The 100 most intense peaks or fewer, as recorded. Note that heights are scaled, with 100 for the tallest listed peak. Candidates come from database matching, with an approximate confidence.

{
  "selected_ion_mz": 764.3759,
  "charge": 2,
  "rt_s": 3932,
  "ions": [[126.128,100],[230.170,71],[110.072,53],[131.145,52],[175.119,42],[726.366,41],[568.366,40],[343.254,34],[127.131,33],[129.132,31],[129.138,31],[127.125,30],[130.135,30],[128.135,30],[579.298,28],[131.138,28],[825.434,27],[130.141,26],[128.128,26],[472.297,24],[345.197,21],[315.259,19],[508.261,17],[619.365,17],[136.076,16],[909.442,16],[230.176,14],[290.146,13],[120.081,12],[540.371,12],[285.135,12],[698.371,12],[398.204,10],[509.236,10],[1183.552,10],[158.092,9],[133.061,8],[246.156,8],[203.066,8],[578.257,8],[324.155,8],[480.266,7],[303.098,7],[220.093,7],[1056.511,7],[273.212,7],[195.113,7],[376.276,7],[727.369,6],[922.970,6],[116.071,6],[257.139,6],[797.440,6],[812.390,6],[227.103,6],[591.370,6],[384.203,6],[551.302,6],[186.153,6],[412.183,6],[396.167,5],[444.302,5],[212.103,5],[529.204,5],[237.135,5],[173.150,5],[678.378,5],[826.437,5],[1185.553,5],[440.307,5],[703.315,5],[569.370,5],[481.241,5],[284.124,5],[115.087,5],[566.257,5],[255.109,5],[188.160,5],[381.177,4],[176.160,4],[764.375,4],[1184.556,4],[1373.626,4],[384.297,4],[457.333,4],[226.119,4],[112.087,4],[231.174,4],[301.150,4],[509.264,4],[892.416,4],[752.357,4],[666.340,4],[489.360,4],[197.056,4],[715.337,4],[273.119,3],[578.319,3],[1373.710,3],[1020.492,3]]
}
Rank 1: [TMT6plex]-DYAFVHFEDR [99%]
Modified residues: a TMT 6/10/11-plex tag on the N-terminus | Chemical formula: C68[13C]4H99N16[15N]O20 | Precursor error: +1.0 ppm | Intensity explained: 66% | Bond coverage: 8 of 9 | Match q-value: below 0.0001 | Organism: Homo sapiens | Observed mass: 1526.737 Da
Peaks accounted for: 126.13 is reporter ion, 230.17 is tag ion, 110.07 is H immonium, 131.15 is reporter ion, 175.12 is y1, 726.37 is b4, 127.13 is reporter ion, 129.13 is reporter ion, 129.14 is reporter ion, 127.13 is reporter ion, 130.14 is reporter ion, 128.14 is reporter ion, 579.30 is b3, 131.14 is reporter ion, 825.43 is b5, 130.14 is reporter ion, 128.13 is reporter ion, 345.20 is b1, 508.26 is b2, 136.08 is Y immonium, 290.15 is y2, 120.08 is F immonium, 698.37 is a4, 1183.55 is y9, 158.09 is y1-NH3, 480.27 is a2, 727.37 is b4 13C, 797.44 is a5, 384.20 is int FVH, 551.30 is a3, 529.20 is int HFED, 826.44 is b5 13C, 1185.55 is y9 13C2, 703.32 is y5, 481.24 is int YAFV, 566.26 is y4, 764.38 is prec++, 1184.56 is y9 13C, 112.09 is R-NH3 immonium, 231.17 is tag ion 13C, 509.26 is b2 13C, 273.12 is y2-NH3, 1020.49 is y8

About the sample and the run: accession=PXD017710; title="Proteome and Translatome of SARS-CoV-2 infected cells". Derived from Homo sapiens. Conditions of this sample: run type: fraction series; material: cells; fraction: 3. The proteins underwent trypsin digestion. The measurements used Q Exactive HF as the mass spectrometer and HCD for fragmentation.